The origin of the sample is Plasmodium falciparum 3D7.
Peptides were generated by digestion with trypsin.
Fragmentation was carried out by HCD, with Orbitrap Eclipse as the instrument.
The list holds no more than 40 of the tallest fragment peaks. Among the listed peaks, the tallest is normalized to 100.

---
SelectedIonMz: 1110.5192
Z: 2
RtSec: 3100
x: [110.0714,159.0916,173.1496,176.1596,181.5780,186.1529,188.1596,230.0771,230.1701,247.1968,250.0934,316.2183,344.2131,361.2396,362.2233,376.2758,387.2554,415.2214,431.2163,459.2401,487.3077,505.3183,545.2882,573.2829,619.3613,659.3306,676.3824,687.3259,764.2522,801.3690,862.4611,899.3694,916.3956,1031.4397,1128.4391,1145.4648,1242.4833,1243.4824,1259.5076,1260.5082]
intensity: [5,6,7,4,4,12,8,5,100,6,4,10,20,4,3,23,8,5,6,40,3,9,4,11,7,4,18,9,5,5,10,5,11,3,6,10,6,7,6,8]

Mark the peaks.
376.28 -> y1 +K(tmt) | 505.32 -> y2 +E | 619.36 -> y3 +N | 676.38 -> y4 +G | 862.46 -> y5 +W | 344.21 -> b1 +(tmt)-N | 459.24 -> b2 +D | 573.28 -> b3 +N | 687.33 -> b4 +N | 801.37 -> b5 +N | 916.40 -> b6 +D | 1145.46 -> b8 +ND | 1259.51 -> b9 +N | 487.31 -> y2-H2O | 899.37 -> b6-NH3 | 1128.44 -> b8-NH3 | 1242.48 -> b9-NH3 | 316.22 -> a1 | 545.29 -> a3 | 659.33 -> a4 | 230.08 -> internal-DN | 159.09 -> Imm-W | 230.17 -> whole tag | 1243.48 -> b9-NH3 M+1 | 1260.51 -> b9 M+1

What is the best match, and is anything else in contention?
* (tmt)-NDNNNDNDNVWGNEK(tmt) (confidence 99%)

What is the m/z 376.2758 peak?
m/z 376.2758 = y1; the last residue (K), charge 1+.

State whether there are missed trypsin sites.
Missed cleavages: none.

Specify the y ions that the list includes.
y1, y2, y3, y4 and y5.